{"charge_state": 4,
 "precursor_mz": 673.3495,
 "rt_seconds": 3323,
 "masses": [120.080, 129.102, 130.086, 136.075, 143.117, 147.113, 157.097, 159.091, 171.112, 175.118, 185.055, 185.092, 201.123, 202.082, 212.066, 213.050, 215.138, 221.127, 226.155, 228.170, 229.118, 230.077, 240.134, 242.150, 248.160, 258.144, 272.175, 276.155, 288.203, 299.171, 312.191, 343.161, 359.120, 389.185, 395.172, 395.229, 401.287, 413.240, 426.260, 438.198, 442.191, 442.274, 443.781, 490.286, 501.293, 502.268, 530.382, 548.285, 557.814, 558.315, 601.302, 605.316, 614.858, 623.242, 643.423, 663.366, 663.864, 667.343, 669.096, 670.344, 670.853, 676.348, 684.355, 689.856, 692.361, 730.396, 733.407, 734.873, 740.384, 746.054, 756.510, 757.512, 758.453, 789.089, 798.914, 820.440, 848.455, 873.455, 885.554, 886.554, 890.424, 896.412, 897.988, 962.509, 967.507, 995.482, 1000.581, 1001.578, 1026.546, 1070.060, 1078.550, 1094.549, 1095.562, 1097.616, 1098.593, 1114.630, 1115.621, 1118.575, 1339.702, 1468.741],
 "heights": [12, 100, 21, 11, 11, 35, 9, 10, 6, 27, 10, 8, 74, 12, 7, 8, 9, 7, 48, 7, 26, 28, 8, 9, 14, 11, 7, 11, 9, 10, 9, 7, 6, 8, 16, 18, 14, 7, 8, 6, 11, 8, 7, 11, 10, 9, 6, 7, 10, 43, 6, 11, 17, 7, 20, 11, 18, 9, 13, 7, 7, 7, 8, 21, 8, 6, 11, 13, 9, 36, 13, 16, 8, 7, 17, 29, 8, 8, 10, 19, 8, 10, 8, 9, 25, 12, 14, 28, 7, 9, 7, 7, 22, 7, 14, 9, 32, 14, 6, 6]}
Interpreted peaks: F immonium (120.080), y1-H2O (129.102), y1-NH3 (130.086), y1 (147.113), a2 (202.082), b2-H2O (212.066), b2-NH3 (213.050), b2 (230.077), y2-H2O (258.144), y2 (276.155), internal KEM (389.185), b4-NH3 (438.198), internal PSQE (442.191), y4 (490.286), internal KEMI (502.268), y9++ (548.285), y5 (605.316), b12-H2O++ (667.343), prec-NH3++++ (669.096), y11++ (670.344), b12++ (676.348), y6 (733.407), y12++ (734.873), y19+++ (746.054), y13++ (798.914), y7 (820.440), y14++ (848.455), b8 (896.412), y15++ (897.988), y16++ (962.509), y8 (967.507), b9 (995.482), y17++ (1026.546), y18++ (1070.060), y9-NH3 (1078.550), b10 (1094.549), y9 (1095.562), y19++ (1118.575), y11 (1339.702), y12 (1468.741)
What it could be:
1. DNPKPSQEVVKEMIQFSKDTLEK	99%
Mods: none
Cleavages seen: 18 of 22
Source protein: Histone-lysine N-methyltransferase SMYD1 (SMYD1, Q8NB12)
Species: Homo sapiens
Precursor neutral mass: 2689.369 Da
Residues the ladder does not order: D1-N2, P3-K4, M13-I14, T20-L21

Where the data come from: Origin (species): Homo sapiens. Proteins were subjected to digestion with trypsin. Peptide fragmentation: HCD.